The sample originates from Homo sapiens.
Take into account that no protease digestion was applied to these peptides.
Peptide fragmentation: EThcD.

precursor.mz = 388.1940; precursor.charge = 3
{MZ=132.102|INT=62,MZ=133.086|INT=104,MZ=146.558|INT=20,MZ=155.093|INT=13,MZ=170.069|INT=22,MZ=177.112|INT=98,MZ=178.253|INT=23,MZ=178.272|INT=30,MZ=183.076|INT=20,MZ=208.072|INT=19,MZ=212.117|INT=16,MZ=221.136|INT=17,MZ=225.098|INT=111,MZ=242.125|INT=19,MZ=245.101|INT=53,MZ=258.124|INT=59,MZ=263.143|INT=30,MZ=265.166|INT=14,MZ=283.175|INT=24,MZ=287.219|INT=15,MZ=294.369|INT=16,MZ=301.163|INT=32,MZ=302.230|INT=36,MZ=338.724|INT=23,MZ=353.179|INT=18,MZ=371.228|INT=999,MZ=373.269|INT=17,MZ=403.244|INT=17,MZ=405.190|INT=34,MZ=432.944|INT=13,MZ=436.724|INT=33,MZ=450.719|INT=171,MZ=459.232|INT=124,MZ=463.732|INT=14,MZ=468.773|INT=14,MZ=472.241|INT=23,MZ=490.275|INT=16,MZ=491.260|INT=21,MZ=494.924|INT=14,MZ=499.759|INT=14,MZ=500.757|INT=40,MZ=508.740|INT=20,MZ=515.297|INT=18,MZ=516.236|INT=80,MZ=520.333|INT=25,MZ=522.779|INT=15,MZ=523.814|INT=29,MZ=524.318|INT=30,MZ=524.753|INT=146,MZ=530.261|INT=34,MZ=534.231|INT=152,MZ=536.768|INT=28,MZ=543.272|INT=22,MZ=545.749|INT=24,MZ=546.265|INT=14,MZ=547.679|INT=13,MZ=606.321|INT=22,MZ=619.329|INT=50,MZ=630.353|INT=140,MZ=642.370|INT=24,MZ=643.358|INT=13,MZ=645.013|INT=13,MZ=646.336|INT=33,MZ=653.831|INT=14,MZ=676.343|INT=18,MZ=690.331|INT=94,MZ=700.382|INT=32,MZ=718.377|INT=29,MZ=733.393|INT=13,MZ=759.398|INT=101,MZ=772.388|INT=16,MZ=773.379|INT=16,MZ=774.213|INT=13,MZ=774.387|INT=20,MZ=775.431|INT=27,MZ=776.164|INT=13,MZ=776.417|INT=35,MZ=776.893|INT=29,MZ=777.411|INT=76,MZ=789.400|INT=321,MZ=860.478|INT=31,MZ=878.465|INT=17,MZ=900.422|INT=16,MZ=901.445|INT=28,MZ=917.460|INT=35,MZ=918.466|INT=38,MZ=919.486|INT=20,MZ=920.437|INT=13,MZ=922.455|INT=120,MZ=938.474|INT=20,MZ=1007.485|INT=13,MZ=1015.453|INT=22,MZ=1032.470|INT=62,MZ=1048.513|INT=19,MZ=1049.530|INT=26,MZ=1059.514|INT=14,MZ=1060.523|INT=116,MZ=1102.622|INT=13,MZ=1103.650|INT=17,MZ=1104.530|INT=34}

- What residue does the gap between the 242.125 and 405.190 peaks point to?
  The interval measures 163.065 and matches tyrosine (Y), residue mass 163.063.

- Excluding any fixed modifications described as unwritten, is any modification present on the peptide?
  No, none.

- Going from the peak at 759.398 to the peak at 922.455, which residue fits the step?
  Between the peaks lies a gap of 163.057, matching tyrosine (Y), for which the residue mass is 163.063.

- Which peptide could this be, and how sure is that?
  SHYERVQML
Certainty: 0.99

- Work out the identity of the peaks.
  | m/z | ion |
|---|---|
| 132.102 | y1 |
| 225.098 | b2 |
| 242.125 | c2 |
| 263.143 | y2 |
| 405.190 | c3 |
| 450.719 | b7++ |
| 459.232 | c7++ |
| 490.275 | y4 |
| 516.236 | b8++ |
| 524.753 | c8++ |
| 530.261 | z8++ |
| 534.231 | c4 |
| 630.353 | z5 |
| 690.331 | c5 |
| 759.398 | z6 |
| 789.400 | c6 |
| 900.422 | b7 |
| 917.460 | c7 |
| 918.466 | c7 iso1 |
| 922.455 | z7 |
| 938.474 | y7 |
| 1048.513 | c8 |
| 1059.514 | z8 |
| 1060.523 | z8+H |

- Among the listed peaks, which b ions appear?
  b2, b7 and b8.

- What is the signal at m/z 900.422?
  Peak m/z 900.422 -> b7: the first 7 residues (SHYERVQ), charge 1+.

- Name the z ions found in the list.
  z5, z6, z7 and z8.